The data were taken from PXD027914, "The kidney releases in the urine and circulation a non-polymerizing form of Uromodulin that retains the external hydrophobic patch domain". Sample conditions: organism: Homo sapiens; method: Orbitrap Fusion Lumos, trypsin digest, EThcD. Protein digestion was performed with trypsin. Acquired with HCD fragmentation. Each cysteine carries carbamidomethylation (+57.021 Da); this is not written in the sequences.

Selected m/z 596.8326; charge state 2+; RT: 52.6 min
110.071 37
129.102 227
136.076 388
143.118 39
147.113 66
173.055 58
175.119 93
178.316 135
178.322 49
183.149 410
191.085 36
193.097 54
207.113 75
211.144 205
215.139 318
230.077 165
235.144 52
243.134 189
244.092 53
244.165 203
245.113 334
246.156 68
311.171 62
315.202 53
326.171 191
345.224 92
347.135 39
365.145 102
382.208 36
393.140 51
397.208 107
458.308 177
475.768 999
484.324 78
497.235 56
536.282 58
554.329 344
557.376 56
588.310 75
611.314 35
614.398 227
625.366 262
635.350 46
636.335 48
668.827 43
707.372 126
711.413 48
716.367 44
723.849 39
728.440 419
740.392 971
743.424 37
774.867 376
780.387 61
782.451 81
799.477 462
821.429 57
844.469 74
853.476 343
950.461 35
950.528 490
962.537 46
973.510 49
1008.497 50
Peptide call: LEPLDAPAAAPK
Assignment confidence: 99%
Modifications: none
Elemental formula: C54H89N13O17
Calculated monoisotopic mass: 1191.6499 Da
Backbone bonds with an ion: 8 of 11
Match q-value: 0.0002
Precursor neutral mass: 1191.651 Da
Residues whose order the peaks leave open: L1-E2, P7-A9
Fragment assignments: 129.102 -> y1-H2O, 147.113 -> y1, 183.149 -> internal-PL-CO, 211.144 -> internal-PL, 215.139 -> a2, 243.134 -> b2, 244.165 -> y2, 311.171 -> internal-APAA, 315.202 -> y3, 326.171 -> internal-PLD, 397.208 -> internal-PLDA, 475.768 -> y10²⁺, 554.329 -> y6, 625.366 -> y7, 740.392 -> y8, 853.476 -> y9, 950.528 -> y10
Likely also present: DGGYANGVIVAR, charge 2, m/z 596.31; its peaks: 173.055 -> b2, 175.119 -> y1, 230.077 -> b3, 246.156 -> y2, 345.224 -> y3, 393.140 -> b4, 458.308 -> y4, 557.376 -> y5, 614.398 -> y6, 728.440 -> y7, 799.477 -> y8, 962.537 -> y9